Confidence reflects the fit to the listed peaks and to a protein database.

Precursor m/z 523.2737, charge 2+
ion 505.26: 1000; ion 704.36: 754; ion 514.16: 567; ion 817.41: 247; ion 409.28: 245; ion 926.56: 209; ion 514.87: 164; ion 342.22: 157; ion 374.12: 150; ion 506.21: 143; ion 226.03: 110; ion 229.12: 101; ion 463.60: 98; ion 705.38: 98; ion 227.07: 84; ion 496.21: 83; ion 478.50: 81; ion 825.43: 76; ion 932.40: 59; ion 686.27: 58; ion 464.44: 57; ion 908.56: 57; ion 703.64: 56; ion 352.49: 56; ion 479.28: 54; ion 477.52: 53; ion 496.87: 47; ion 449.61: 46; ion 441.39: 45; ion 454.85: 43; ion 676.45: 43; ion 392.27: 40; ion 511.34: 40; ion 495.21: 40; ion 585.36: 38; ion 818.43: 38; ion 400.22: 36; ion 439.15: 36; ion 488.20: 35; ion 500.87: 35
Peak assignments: y6 = 704.36, parent-H2O^2 = 514.16, y7 = 817.41, y7^2 = 409.28, b8 = 926.56, b3 = 342.22, b2 = 229.12, y6 isotope = 705.38, b7 = 825.43, y8 = 932.40, y6-H2O = 686.27, b8-H2O = 908.56, y7 isotope = 818.43, y7-H2O^2 = 400.22, b4 = 439.15
Candidates, best first:
  IDLPEKETT - 0.99
Mass error: -1.0 ppm; Intensity explained: 51%; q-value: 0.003; Observed mass: 1044.533 Da; Peptide ends: one end was not made by the enzyme; Stretches of unproven order: E5-E7

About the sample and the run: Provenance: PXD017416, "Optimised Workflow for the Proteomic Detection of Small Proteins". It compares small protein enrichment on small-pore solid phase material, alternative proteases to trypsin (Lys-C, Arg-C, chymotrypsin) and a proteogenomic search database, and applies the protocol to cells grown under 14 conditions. The sample: organism: Bacillus subtilis; strain: 168 trp+; material: cells; extract: Arg-C digest; method: LTQ Orbitrap Elite, CID. Peptides were generated by digestion with trypsin. Peptide fragmentation: CID. Fragment tolerance: 0.5 m/z.